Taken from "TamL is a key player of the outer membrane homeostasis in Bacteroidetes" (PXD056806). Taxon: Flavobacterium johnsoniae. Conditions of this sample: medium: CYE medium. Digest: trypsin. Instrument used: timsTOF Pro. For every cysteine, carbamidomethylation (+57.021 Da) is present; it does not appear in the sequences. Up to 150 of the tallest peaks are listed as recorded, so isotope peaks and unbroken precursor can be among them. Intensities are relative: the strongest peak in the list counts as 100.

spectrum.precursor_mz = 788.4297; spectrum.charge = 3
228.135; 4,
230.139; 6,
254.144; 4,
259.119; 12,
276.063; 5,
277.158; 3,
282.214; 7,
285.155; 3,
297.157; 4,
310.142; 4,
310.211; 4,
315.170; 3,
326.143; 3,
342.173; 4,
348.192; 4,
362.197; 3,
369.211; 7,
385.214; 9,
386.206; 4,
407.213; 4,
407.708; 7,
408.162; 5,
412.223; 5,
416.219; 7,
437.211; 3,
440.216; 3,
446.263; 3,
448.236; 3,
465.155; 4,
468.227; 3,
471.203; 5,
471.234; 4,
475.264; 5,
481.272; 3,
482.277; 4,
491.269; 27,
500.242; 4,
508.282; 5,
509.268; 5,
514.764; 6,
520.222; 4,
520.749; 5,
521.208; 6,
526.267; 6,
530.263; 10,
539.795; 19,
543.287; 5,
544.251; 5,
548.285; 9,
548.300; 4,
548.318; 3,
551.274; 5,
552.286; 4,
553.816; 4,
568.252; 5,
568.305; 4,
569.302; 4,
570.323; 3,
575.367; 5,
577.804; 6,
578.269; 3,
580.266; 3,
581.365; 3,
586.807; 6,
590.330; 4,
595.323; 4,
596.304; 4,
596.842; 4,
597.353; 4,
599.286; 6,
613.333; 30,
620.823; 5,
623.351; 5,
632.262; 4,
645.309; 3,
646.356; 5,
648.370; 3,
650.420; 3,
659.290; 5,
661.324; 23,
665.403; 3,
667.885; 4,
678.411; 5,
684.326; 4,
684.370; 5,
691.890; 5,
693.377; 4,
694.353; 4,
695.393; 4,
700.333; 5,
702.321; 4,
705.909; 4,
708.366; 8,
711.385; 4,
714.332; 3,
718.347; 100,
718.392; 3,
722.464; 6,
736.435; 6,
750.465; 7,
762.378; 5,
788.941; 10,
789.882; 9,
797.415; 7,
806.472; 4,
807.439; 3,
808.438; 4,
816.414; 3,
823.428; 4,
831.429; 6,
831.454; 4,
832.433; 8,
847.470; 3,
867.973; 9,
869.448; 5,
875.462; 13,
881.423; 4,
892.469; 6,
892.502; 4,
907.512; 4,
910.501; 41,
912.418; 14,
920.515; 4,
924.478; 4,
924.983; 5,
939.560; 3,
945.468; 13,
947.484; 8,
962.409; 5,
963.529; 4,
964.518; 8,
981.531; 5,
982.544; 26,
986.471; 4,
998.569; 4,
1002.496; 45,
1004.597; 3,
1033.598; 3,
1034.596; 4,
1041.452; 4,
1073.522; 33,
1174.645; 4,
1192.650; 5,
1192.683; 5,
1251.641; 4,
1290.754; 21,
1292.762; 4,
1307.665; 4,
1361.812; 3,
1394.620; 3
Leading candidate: LASLNNPSIAPIVAGNLGNGQNTK, 90%
Modifications: none
Elemental formula: C101H171N31O34
Error: +2.9 ppm
Matched intensity: 42%
Backbone bonds with an ion: 12 of 23
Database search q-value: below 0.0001
Observed mass: 2362.267 Da
Peak assignments: int. LN 228.135, int. GNL 285.155, int. PIV 310.211, int. NNP 326.143, y3 362.197, int. PSIA 369.211, int. ASLN 386.206, y8-H2O++ 407.213, y8-NH3++ 407.708, y8++ 416.219, b5-H2O 481.272, y5-NH3 530.263, y12-H2O++ 577.804, y12++ 586.807, b6-H2O 595.323, b6-NH3 596.304, b6 613.333, y6 661.324, y7-H2O 700.333, y7 718.347, y15-H2O++ 718.392, b8 797.415, y8 831.429, b9-H2O 892.502, b9 910.501, y19-NH3++ 924.478, y19-NH3++ 13C 924.983, y9 945.468, b10-H2O 963.529, b10-NH3 964.518, b10 981.531, y10 1002.496, y11 1073.522, b12-NH3 1174.645, b13 1290.754